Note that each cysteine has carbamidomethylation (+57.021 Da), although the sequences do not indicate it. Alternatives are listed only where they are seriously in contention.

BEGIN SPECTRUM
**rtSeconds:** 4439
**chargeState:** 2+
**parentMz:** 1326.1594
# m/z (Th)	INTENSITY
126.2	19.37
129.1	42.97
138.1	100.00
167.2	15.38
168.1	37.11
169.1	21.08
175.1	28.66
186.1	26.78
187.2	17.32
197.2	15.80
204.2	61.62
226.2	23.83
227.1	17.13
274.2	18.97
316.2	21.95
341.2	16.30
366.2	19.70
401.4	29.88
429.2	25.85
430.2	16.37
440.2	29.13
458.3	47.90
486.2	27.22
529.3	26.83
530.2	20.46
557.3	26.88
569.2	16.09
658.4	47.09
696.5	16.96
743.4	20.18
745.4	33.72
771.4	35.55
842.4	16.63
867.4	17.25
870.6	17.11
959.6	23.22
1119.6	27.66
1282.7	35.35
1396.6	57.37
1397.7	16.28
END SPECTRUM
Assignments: y(1) +R 175.1, y(3) +IL 401.4, y(5) +QE 658.4, y(6) +S 745.4, y(8) +TL 959.6, y(9) +C 1119.6, y(10) +Y 1282.7, y(11) +N 1396.6, b(4) 458.3, b(5) +A 529.3, b(7) +EL 771.4, b(8) +V 870.6, b(2)-H2O 197.2, b(4)-H2O 440.2, a(7) 743.4, a(8) 842.4, y(11) 13C 1397.7
Candidate: VDKDAELVAQWNYCTLSQEILR
Estimated confidence: 99%
Mods: only the fixed ones; Chemical formula: C116H183N31O38S; Mass error: -0.7 ppm; Share of listed intensity explained: 45%; Bonds covered: 12 of 21; Protein: Replication termination factor 2 (RTF2, Q9BY42); Position in protein: 24-45; Precursor neutral mass: 2650.304 Da; Order taken from the database: V1-D4, E6-L7, A9-W11, T15-L16, Q18-E19

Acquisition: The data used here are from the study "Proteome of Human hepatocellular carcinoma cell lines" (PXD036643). The origin of the sample is Homo sapiens. Experimental condition: run type: fraction series; strain: HCCLM3; material: cultured cells; health: hepatocellular carcinoma; medium: DMEM with 10% fetal bovine serum; extract: whole-cell lysate tryptic peptides, high-pH reversed-phase fractionated; fraction: 5. Proteins were subjected to digestion with trypsin. Setup: Q Exactive HF, HCD. Fragment masses are of low resolution, good to about 0.5 m/z.